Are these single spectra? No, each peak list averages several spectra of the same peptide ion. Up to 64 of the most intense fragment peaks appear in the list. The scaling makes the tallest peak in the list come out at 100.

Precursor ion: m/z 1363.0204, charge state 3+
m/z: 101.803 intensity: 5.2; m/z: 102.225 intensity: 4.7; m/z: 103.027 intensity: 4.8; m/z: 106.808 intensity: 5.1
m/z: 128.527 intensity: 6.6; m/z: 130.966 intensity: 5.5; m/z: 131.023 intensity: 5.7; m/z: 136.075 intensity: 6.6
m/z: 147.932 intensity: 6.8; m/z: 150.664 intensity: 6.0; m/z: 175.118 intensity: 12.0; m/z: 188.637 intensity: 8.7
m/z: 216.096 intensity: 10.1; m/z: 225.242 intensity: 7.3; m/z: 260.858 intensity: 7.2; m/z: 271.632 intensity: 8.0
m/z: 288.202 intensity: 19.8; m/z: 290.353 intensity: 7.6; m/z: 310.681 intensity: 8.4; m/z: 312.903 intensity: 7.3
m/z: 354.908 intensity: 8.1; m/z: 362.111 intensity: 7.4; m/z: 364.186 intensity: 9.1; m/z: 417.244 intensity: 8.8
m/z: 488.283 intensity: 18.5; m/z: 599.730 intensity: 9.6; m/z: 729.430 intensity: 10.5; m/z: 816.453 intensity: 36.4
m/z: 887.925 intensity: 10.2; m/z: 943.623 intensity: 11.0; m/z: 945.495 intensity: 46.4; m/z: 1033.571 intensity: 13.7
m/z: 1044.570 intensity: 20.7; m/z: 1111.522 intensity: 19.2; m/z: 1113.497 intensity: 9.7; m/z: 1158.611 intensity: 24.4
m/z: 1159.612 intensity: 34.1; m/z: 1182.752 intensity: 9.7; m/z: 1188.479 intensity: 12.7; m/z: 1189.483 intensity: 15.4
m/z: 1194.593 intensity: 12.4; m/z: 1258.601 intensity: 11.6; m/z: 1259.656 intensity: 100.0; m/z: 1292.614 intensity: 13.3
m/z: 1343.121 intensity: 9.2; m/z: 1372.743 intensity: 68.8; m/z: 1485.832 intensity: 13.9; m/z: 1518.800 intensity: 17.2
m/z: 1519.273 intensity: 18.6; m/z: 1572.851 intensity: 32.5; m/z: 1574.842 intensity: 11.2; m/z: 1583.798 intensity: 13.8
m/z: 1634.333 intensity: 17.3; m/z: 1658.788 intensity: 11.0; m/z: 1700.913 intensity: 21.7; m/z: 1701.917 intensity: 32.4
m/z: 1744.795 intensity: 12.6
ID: YSLENTLTESEARYSSQLSQVQSLITNVESQLAEIR, probability 0.90
Formula: C174H284N48O65; Bonds covered: 17 of 35; Protein: Keratin, type I cuticular Ha3-II (KRT33B, Q14525); Position in protein: 294-329; Residues whose order the peaks leave open: Y1-L3, E4-E9, S10-S15, S16-V21, Q31-L32
Assignments: immonium Y at 136.08; y1 at 175.12; internal NT at 216.10; y2 at 288.20; b3 at 364.19; y3 at 417.24; y4 at 488.28; y6 at 729.43; y7 at 816.45; y8 at 945.50; y9 at 1044.57; y10 at 1158.61; y10 isotope at 1159.61; y11 at 1259.66; b23-18^2+ at 1292.61; y12 at 1372.74; y13 at 1485.83; y27^2+ at 1518.80; y14 at 1572.85; y15 at 1700.91; y15 isotope at 1701.92; b15 at 1744.80

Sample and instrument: Species of origin: Homo sapiens. Peptides were fragmented with HCD.